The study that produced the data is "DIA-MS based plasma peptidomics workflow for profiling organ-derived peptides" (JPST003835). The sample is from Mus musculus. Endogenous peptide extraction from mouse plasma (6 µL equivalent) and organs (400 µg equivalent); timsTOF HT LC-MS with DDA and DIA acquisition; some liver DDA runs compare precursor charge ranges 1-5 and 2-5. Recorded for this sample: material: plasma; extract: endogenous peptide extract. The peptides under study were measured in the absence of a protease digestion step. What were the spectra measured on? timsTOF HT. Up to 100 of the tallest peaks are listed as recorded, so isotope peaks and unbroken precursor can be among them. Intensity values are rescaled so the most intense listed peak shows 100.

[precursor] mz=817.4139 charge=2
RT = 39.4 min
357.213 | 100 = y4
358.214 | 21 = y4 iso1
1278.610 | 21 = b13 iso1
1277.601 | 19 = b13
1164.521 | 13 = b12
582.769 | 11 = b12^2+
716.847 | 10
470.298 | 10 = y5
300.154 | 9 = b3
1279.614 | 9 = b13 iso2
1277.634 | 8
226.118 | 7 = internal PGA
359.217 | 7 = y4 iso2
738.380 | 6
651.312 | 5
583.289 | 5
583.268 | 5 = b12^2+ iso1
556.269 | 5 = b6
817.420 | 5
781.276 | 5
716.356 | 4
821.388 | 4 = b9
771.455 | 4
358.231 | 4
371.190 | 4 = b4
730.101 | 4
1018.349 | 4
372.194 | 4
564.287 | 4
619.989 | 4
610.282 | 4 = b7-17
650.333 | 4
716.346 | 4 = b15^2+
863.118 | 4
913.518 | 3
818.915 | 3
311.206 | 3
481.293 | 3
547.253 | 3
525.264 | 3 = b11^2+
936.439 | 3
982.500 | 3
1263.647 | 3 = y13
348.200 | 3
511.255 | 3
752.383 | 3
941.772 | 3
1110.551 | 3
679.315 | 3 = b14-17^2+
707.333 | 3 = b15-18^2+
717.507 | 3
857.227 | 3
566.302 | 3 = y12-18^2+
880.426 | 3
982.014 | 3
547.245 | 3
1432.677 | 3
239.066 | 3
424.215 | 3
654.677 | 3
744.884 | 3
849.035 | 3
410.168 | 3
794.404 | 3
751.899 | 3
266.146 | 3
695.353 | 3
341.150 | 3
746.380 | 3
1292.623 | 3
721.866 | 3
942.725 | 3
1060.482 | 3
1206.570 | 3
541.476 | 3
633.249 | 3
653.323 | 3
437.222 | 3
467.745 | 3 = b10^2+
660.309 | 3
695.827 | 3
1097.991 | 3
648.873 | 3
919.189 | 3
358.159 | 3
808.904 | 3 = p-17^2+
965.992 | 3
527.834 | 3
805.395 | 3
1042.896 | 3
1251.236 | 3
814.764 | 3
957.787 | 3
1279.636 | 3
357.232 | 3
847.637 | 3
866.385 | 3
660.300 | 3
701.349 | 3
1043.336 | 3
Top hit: DALANAAGHLDDLPGAL (0.99)
Modifications: none | Molecular formula: C70H112N20O25 | Monoisotopic mass: 1632.8107 Da | Precursor mass error: +1.5 ppm | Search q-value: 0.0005 | Observed mass: 1632.813 Da